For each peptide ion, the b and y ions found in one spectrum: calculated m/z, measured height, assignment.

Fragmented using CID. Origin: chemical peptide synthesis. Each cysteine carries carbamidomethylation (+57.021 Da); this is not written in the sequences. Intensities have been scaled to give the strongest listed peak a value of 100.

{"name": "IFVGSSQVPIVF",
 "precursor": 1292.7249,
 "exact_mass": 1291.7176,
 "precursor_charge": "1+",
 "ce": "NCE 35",
 "mz_values": [475.292,574.360,702.419,719.372,818.441,915.493,933.504,1028.578,1032.572,1127.646],
 "intensity_values": [3.0,3.0,2.0,9.0,100.0,3.0,3.0,24.0,5.0,77.0],
 "label": ["y4","y5","y6","b7","b8","b9","y9","b10","y10","b11"]}

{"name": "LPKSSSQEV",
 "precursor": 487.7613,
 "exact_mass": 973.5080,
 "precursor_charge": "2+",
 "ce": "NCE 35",
 "mz_values": [211.144,247.129,300.671,339.239,364.701,375.187,426.271,429.222,431.219,462.219,513.303,549.251,600.335,636.284,728.394,764.378,857.436,861.431],
 "intensity_values": [8.0,5.0,2.0,9.0,4.0,2.0,4.0,100.0,72.0,5.0,6.0,2.0,6.0,9.0,43.0,19.0,18.0,20.0],
 "label": ["b2","y2","b6++","b3","b7++","y3","b4","b8++","y8++","y4","b5","y5","b6","y6","b7","y7","b8","y8"]}

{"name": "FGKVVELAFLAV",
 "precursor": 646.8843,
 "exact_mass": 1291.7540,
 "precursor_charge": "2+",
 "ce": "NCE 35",
 "mz_values": [189.123,302.207,333.192,422.750,432.261,449.276,496.284,520.313,531.329,544.839,552.826,573.350,588.345,633.397,660.372,762.440,773.456,844.493,861.508,960.576,991.561,1088.671,1104.645,1145.693,1175.682],
 "intensity_values": [4.0,6.0,9.0,2.0,5.0,18.0,16.0,12.0,45.0,17.0,68.0,15.0,100.0,9.0,18.0,11.0,38.0,55.0,4.0,2.0,41.0,4.0,41.0,2.0,6.0],
 "label": ["y2","y3","b3","b8++","b4","y4","b9++","y5","b5","y10++","b10++","y11++","b11++","y6","b6","y7","b7","b8","y8","y9","b9","y10","b10","y11","b11"]}

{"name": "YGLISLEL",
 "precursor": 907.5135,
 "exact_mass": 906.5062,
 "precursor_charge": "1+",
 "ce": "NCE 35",
 "mz_values": [261.145,334.176,447.260,461.261,534.292,574.345,647.376,687.429,744.450,776.419],
 "intensity_values": [2.0,12.0,18.0,10.0,31.0,9.0,51.0,3.0,4.0,100.0],
 "label": ["y2","b3","b4","y4","b5","y5","b6","y6","y7","b7"]}

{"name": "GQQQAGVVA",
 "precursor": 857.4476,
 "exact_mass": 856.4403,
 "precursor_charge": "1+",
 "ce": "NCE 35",
 "mz_values": [314.146,442.204,513.242,544.309,570.263,669.331,672.367,768.400],
 "intensity_values": [2.0,3.0,6.0,3.0,3.0,74.0,5.0,100.0],
 "label": ["b3","b4","b5","y6","b6","b7","y7","b8"]}

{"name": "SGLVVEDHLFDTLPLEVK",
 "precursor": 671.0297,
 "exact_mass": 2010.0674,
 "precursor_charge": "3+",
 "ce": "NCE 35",
 "mz_values": [246.181,258.145,357.213,456.282,457.763,475.751,531.297,549.285,585.361,587.840,606.798,656.369,657.322,698.445,700.351,713.882,778.404,799.492,818.933,827.938,877.472,883.454,914.519,932.988,934.014,950.494,962.525,1061.588,1097.563,1212.589,1313.637,1426.721],
 "intensity_values": [1.0,14.0,13.0,7.0,2.0,2.0,1.0,8.0,64.0,1.0,6.0,2.0,23.0,5.0,10.0,26.0,25.0,8.0,16.0,100.0,62.0,3.0,11.0,2.0,4.0,3.0,1.0,1.0,2.0,1.0,2.0,2.0],
 "label": ["y2","b3","b4","b5","y8++","b9++","y9++","b10++","y5","y10++","b11++","y11++","b12++","y6","b7","y12++","y13++","y7","b15++","y14++","y15++","b16++","y8","b17++","y16++","b9","y17++","y9","b10","b11","b12","b13"]}